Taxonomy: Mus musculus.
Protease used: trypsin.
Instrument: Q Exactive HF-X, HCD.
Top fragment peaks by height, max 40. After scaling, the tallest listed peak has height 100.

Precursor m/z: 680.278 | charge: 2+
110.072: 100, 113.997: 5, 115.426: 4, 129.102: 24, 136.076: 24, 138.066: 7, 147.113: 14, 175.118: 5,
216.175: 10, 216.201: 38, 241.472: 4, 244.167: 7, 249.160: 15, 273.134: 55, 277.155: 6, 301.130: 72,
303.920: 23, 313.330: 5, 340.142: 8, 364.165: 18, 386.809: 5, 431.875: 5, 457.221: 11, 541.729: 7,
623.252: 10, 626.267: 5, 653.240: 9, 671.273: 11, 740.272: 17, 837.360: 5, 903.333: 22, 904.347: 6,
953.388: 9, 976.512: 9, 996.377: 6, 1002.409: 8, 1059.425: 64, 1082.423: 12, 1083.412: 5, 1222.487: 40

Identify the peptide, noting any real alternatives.
- HYGVYSC[Carbamidomethyl]EGC[Carbamidomethyl]K | very strong

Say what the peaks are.
  110.07 H immonium
  301.13 b2
  1059.43 y9
  273.13 a2
  1222.49 y10
  136.08 Y immonium
  129.10 y1-H2O
  903.33 y7
  364.17 y3
  740.27 y6
  147.11 y1
  671.27 parent-H2O^2
  457.22 b4
  653.24 y5
  340.14 b3-H2O
  1002.41 y8